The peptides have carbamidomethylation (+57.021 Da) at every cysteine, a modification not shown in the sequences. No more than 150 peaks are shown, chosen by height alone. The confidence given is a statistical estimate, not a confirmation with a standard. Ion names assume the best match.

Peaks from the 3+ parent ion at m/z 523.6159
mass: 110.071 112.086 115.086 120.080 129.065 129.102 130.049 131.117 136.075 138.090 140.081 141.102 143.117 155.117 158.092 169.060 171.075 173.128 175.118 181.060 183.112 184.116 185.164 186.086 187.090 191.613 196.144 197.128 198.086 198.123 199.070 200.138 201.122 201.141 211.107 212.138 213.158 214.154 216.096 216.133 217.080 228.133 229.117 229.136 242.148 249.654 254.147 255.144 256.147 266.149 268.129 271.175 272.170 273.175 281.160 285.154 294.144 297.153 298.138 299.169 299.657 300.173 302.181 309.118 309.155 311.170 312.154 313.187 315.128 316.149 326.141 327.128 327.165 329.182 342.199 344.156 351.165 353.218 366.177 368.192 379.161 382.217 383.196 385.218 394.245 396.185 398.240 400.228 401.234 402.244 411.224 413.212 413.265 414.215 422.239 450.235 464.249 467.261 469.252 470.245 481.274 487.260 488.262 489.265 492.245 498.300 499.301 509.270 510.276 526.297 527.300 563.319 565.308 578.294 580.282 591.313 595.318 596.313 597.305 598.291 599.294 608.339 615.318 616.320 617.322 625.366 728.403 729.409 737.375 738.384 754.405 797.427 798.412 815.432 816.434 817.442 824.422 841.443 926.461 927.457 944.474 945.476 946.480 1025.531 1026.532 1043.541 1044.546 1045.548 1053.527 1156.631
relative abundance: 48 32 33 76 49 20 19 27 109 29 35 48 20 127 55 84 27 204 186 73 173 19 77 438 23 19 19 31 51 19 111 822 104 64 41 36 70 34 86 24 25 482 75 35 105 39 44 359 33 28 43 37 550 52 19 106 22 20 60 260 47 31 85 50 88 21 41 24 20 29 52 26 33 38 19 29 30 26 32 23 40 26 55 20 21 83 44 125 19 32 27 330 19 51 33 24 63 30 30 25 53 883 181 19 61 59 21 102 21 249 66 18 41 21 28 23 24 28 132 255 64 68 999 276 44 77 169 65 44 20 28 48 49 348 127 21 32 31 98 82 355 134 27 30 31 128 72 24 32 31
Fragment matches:
y1 175.118
y2 272.170
y3 400.228
y4 487.260
y5 615.318
y6 728.403
y7 815.432
y8 944.474
y9 1043.541
y10 1156.631
b2 228.133
b3 285.154
b4 413.212
b5 526.297
b6 625.366
b7 754.405
b8 841.443
y1-NH3 158.092
y2-NH3 255.144
y3-H2O 382.217
y4-H2O 469.252
y5-H2O 597.305
y5-NH3 598.291
y7-H2O 797.427
y7-NH3 798.412
y8-H2O 926.461
y9-H2O 1025.531
b2-NH3 211.107
b3-NH3 268.129
b4-NH3 396.185
b5-NH3 509.270
b6-NH3 608.339
b7-NH3 737.375
a2 200.138
a4 385.218
a5 498.300
int. SL-CO 173.128
int. SL-H2O 183.112
int. IV-CO 185.164
int. GQ 186.086
int. QS-H2O 198.086
int. ES-H2O 199.070
int. SL 201.122
int. IV 213.158
int. QI-CO 214.154
int. QS 216.096
int. ES 217.080
int. VE 229.117
int. QI 242.148
int. VES-H2O 298.138
int. LGQ 299.169
int. SLQ-H2O 311.170
int. VES 316.149
int. QSQ-H2O 326.141
int. SLQ 329.182
int. IVE 342.199
int. QSQ 344.156
int. GQIV 398.240
imm. R-NH3 112.086
int. SL-H2O M+1 184.116
int. GQ M+1 187.090
a2 M+1 201.141
b2 M+1 229.136
y2-NH3 M+1 256.147
y2 M+1 273.175
int. LGQ M+1 300.173
y3 M+1 401.234
b4 M+1 414.215
y4 M+1 488.262
y4 M+2 489.265
a5 M+1 499.301
b5-NH3 M+1 510.276
b5 M+1 527.300
y5-NH3 M+1 599.294
y5 M+1 616.320
y5 M+2 617.322
y6 M+1 729.409
b7-NH3 M+1 738.384
y7 M+1 816.434
y7 M+2 817.442
y8-H2O M+1 927.457
y8 M+1 945.476
y8 M+2 946.480
y9-H2O M+1 1026.532
y9 M+1 1044.546
y9 M+2 1045.548
Possible sequences:
  NLGQIVESLQSQPR, probability 99%
Modified residues: none | Molecular formula: C66H113N21O23 | Matched intensity: 82% | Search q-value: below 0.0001 | Protein match: Putative NiFe hydrogenase large subunit (NITMOv2_1640, A0A088NAA0) | Residues: 94-107 | Taxon: Nitrospira moscoviensis | Observed mass: 1567.826 Da | Residues the ladder does not order: N1-L2

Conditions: Biological source: Nitrospira moscoviensis. Sample details: run type: fraction series; strain: M-1; genome: NZ_CP011801.1; material: cells; medium: NOB mineral salts medium with nitrite; setting: membrane bioreactor, steady state; extract: soluble protein fraction, high pH reversed-phase fractionated; fraction: high pH fraction 6. The proteins were cleaved with trypsin. Which instrument? Q Exactive.